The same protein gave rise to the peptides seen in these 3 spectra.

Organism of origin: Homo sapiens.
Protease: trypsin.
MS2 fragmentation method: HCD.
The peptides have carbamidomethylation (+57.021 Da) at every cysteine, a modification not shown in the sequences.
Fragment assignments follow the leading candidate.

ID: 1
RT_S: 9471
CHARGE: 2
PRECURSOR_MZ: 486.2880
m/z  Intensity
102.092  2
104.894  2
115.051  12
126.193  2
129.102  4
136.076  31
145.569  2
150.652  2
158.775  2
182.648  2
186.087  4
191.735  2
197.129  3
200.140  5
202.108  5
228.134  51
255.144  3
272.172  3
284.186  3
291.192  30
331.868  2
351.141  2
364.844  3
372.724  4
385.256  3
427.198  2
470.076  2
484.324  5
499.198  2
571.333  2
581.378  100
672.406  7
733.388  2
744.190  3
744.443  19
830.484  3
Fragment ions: y2 (272.172); y3 (385.256); y4 (484.324); y5 (581.378); y5^2 (291.192); y6 (744.443); y6^2 (372.724); b1 (115.051); b2 (228.134); y2-NH3 (255.144); a2 (200.140); int. PV (197.129); Y immonium (136.076)
Best hit: (+43.01)-ALYPVIPR (0.99)

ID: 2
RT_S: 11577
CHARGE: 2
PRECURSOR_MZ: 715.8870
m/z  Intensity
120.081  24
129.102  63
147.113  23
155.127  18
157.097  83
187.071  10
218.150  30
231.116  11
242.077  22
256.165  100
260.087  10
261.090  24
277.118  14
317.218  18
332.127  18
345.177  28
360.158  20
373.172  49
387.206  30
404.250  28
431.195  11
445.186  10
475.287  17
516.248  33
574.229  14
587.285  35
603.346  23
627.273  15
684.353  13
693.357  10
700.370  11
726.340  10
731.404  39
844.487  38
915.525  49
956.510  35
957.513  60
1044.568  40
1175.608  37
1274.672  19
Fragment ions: y1 (147.113); y2 (218.150); y3 (317.218); y4 (404.250); y5 (475.287); y6 (603.346); y7 (731.404); y8 (844.487); y9 (915.525); y10 (1044.568); y11 (1175.608); y12 (1274.672); b1 (157.097); b2 (256.165); b3 (387.206); b4 (516.248); b5 (587.285); b6 (700.370); a1 (129.102); int. VM (231.116); int. ME (261.090); int. MEA (332.127); int. VME (360.158); int. VMEA (431.195)
Best hit: (+43.01)-IVMEAIQQASVAK (0.99)

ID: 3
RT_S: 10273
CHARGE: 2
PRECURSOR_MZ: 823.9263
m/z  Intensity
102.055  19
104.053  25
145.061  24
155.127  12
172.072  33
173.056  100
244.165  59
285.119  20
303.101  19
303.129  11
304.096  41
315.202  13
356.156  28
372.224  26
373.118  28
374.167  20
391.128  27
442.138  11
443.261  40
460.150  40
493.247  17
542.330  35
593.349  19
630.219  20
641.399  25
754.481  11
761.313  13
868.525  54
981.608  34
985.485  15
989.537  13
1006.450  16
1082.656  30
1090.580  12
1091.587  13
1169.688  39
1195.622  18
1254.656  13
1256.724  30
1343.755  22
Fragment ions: y2 (244.165); y3 (315.202); y4 (372.224); y5 (443.261); y6 (542.330); y7 (641.399); y8 (754.481); y9 (868.525); y10 (981.608); y11 (1082.656); y12 (1169.688); y13 (1256.724); y14 (1343.755); b1 (173.056); b2 (304.096); b3 (391.128); b9 (1006.450); b3-H2O (373.118); b4-H2O (460.150); b7-H2O (761.313); a1 (145.061); E immonium (102.055); M immonium (104.053)
Best hit: (+43.01)-EMSSSTLNLVVAGAPK (0.99)

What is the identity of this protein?
Polyribonucleotide nucleotidyltransferase 1, mitochondrial (PNPT1, Q8TCS8).

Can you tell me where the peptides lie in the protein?
EMSSSTLNLVVAGAPK (208-223), ALYPVIPR (457-464), IVMEAIQQASVAK (570-582).

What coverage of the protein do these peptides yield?
They cover 5% of the protein, 37 of its 783 residues.